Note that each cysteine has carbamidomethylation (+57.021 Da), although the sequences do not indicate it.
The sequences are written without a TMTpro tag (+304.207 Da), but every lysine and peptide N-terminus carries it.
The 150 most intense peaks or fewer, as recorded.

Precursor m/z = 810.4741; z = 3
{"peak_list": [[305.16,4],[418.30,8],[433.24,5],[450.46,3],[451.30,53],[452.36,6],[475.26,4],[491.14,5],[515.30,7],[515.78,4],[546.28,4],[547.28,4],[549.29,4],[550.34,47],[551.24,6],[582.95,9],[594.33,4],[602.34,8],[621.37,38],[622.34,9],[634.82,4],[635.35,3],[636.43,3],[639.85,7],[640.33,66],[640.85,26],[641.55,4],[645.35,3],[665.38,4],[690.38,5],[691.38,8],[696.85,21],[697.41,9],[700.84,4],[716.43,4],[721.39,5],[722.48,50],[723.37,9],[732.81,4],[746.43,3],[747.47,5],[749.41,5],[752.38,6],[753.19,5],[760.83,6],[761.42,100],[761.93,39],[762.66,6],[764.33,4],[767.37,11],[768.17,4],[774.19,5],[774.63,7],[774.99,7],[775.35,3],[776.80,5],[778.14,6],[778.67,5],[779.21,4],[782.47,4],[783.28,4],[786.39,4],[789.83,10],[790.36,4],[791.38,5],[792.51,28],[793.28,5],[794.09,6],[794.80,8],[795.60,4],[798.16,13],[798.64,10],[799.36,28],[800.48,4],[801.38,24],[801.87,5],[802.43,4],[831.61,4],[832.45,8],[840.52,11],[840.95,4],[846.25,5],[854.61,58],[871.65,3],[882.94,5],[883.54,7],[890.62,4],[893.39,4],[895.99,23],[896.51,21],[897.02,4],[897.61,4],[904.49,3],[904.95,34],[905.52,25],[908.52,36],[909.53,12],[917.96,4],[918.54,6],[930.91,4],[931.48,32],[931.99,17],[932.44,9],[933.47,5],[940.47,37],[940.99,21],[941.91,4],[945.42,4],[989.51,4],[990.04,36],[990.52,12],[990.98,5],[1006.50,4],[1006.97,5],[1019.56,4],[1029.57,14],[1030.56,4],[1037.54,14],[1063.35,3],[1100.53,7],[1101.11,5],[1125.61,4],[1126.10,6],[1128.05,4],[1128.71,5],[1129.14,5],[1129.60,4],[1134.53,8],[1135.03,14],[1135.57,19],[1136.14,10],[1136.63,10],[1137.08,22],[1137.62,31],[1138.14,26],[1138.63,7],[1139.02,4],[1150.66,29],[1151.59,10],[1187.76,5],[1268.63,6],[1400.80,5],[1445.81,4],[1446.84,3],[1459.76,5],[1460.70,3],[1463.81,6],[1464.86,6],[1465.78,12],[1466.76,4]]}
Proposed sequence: LKENADLEWTAVK (0.99)
Modified residues: only the fixed ones
Formula: C92[13C]21H184N20[15N]6O31
Calculated mass: 2428.4147 Da
Bond coverage: 10 of 12
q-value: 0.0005
From protein: Interleukin-1 receptor-associated kinase 1 (IRAK1, P51617)
Residues: 241-253
Precursor neutral mass: 2428.400 Da
Order not fixed by the main ion series: E3-A5
Fragment assignments:
  761.42 b8^2
  640.33 b6^2
  854.61 b9^2
  451.30 y1
  722.48 y4
  550.34 y2
  621.37 y3
  940.47 b11^2
  908.52 y5
  990.04 b12^2
  904.95 b10^2
  931.48 b11-H2O^2
  1150.66 y7
  895.99 b10-H2O^2
  696.85 b7^2
  1037.54 y6
  909.53 y5+i
  1151.59 y7+i
  622.34 y3+i
  582.95 b5^2
  723.37 y4+i
  418.30 b1
  452.36 y1+i
  551.24 y2+i
  790.36 y11^2
  1006.50 y12^2

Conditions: This sample is of Homo sapiens origin. Ramos cells treated with competitors (50 µM, 3 h) then alkyne probes (10 µM, 1 h); lysate click-conjugated to biotin-azide, streptavidin-enriched, on-bead trypsin digest, TMT labelled, fractionated; C18 nanoLC, Orbitrap MS3-based TMT quantification. Proteolytic enzyme: trypsin. Fragmented using CID. Expect fragment mass errors of up to 0.5 m/z.